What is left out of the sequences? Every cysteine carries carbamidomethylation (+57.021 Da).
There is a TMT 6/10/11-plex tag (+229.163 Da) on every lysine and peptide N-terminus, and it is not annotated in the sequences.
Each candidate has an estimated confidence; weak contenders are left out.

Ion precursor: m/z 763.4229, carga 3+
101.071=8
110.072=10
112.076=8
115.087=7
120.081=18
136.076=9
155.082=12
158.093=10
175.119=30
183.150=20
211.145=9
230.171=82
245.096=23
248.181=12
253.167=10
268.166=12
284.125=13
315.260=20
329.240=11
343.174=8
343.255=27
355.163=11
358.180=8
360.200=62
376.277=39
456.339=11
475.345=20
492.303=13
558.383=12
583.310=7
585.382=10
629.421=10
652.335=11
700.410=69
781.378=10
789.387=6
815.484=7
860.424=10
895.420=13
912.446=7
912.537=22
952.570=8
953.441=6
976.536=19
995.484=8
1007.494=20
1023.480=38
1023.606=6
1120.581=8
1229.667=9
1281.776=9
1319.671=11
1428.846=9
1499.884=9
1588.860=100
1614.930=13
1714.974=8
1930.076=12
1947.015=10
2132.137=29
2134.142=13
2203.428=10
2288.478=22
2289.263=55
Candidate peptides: {"IIEDLRAQIFANTVDNAR": "confident, 99%"}
Molecular formula: C97[13C]4H167N28[15N]O31
Precursor error: -0.8 ppm
Bond coverage: 12 of 17
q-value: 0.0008
Protein: Keratin, type I cytoskeletal 18 (KRT18, P05783)
Species: Homo sapiens
Stretches of unproven order: L5-R6, A7-Q8, N12-T13, V14-D15, N16-A17
Identified fragments:
101.071=8 imm(Q)
110.072=10 none
112.076=8 none
115.087=7 none
120.081=18 imm(F)
136.076=9 none
155.082=12 none
158.093=10 y1-NH3
175.119=30 y1
183.150=20 none
211.145=9 none
230.171=82 tag ion
245.096=23 none
248.181=12 none
253.167=10 none
268.166=12 none
284.125=13 none
315.260=20 a1
329.240=11 none
343.174=8 y3-NH3
343.255=27 b1
355.163=11 none
358.180=8 none
360.200=62 y3
376.277=39 none
456.339=11 b2
475.345=20 none
492.303=13 none
558.383=12 none
583.310=7 none
585.382=10 b3
629.421=10 none
652.335=11 none
700.410=69 b4
781.378=10 none
789.387=6 y7
815.484=7 none
860.424=10 y8
895.420=13 none
912.446=7 none
912.537=22 none
952.570=8 b6-NH3
953.441=6 none
976.536=19 none
995.484=8 none
1007.494=20 y9
1023.480=38 none
1023.606=6 b7-NH3
1120.581=8 y10
1229.667=9 none
1281.776=9 b9
1319.671=11 y12
1428.846=9 b10
1499.884=9 b11
1588.860=100 y14
1614.930=13 none
1714.974=8 b13
1930.076=12 none
1947.015=10 none
2132.137=29 none
2134.142=13 none
2203.428=10 none
2288.478=22 none
2289.263=55 none

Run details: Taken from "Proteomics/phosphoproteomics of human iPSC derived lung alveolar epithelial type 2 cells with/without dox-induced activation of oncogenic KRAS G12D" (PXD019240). Organism: Homo sapiens. Experimental condition: strain: iPSC line with NKX2-1 GFP and SFTPC tdTomato reporters; material: iPSC-derived alveolar epithelial type 2 cells; genotype: doxycycline-inducible KRAS G12D in AAVS1; extract: whole proteome; tmt mix: doxycycline vs vehicle. Proteolysis was carried out with trypsin. Source instrument: Q Exactive HF-X. Fragment peaks have been charge-reduced to 1+ wherever their charge could be determined.